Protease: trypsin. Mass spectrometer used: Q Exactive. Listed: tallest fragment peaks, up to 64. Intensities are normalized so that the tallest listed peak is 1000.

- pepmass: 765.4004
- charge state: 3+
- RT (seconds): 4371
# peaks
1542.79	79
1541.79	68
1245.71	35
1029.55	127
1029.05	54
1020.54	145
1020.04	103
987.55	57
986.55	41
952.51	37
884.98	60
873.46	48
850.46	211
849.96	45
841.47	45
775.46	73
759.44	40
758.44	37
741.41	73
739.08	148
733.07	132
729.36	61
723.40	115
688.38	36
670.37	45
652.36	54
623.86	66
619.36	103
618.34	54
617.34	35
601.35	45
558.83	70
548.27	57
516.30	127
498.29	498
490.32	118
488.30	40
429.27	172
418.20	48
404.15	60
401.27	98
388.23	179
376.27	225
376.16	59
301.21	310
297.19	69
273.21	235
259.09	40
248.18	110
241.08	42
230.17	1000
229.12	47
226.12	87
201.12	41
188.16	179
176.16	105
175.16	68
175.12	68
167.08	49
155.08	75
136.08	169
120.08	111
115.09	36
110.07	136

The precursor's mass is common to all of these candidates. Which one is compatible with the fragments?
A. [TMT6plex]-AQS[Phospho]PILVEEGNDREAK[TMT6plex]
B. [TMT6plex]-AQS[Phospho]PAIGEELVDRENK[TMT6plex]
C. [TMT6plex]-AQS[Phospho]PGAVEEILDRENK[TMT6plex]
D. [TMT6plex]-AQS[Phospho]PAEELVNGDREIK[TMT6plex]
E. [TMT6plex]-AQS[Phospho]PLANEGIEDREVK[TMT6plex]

Chosen: C ([TMT6plex]-AQS[Phospho]PGAVEEILDRENK[TMT6plex]). The matched b and y ions number 4 for A, 8 for B, 10 for C, 4 for D and 5 for E.

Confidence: 99%
Annotated peaks: PGA internal = 226.12 | intact tag = 230.17 | a1 = 273.21 | b1 = 301.21 | y1 = 376.27 | y4^2 = 388.23 | a2 = 401.27 | b2 = 429.27 | y2 = 490.32 | b3-H3PO4 = 498.29 | y7^2 = 558.83 | y3-H2O = 601.35 | y3 = 619.36 | b5-H3PO4 = 652.36 | b6-H3PO4 = 723.40 | y4-NH3 = 758.44 | y4 = 775.46 | y13^2 = 849.96 | y5-NH3 = 873.46 | y6-NH3 = 986.55 | y8 = 1245.71